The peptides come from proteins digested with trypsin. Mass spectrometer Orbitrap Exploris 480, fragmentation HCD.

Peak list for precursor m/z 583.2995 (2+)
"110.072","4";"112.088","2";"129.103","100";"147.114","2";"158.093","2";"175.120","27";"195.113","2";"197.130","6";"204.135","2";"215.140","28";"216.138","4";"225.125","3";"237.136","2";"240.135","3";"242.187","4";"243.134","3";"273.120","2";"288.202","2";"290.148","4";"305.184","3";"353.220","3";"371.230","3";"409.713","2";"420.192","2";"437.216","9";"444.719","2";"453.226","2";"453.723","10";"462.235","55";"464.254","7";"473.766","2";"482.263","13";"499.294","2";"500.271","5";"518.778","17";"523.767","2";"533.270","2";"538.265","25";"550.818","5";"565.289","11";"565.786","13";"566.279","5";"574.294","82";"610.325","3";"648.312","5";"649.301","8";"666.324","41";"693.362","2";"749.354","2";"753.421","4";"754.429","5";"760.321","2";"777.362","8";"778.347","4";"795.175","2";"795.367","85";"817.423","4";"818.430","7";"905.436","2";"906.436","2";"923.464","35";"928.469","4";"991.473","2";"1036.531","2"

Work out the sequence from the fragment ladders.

Precursor at m/z 583.2995 and 2+, hence neutral mass 1164.584 Da.

For the y series, read from the C-terminus and start from water plus a proton (19.018):
y1 175.120: +156.102 = R
y2 290.148: +115.028 = D
y3 437.216: +147.068 = F
y4 538.265: +101.049 = T
y5 666.324: +128.059 = Q
y6 795.367: +129.043 = E
y7 923.464: +128.097 = K
Beyond the last y ion, up to the whole peptide (MH+): 242.13 = tentatively E + L/I, or K + N, order unknown

In the b series, reading runs from the N-terminus and begins at a proton (1.007):
b2 243.134: +242.127 = tentatively E + L/I, or K + N, order unknown
b3 371.230: +128.096 = K
b4 500.271: +129.041 = E
b 991.473: +491.202 = an open gap
Interval from the last b ion to the full peptide (MH+ less H2O): 156.11 = R

These singly charged ions give only part of the sequence: {242.127}KEQTFDR.

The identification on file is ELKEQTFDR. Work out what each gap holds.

Gap 242.127 -> EL (242.127)
Whole peptide: calculated 1164.578 Da, measured 1164.584.

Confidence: 99%
Assignments:
ion	m/z
y(1)	175.12
y(2)	290.15
y(3)	437.22
y(4)	538.27
y(5)	666.32
y(6)	795.37
y(7)	923.46
y(7)²⁺	462.24
y(8)²⁺	518.78
b(2)	243.13
b(3)	371.23
b(4)	500.27
b(8)	991.47
y(1)-NH3	158.09
y(2)-NH3	273.12
y(3)-NH3	420.19
y(5)-H2O	648.31
y(5)-NH3	649.30
y(6)-H2O	777.36
y(6)-NH3	778.35
y(7)-NH3	906.44
y(7)-H2O²⁺	453.23
y(7)-NH3²⁺	453.72
b(2)-H2O	225.13
b(3)-H2O	353.22
b(4)-H2O	482.26
b(5)-H2O	610.33
a(2)	215.14
precursor-H2O²⁺	574.29
internal LK	242.19
R-NH3 immonium	112.09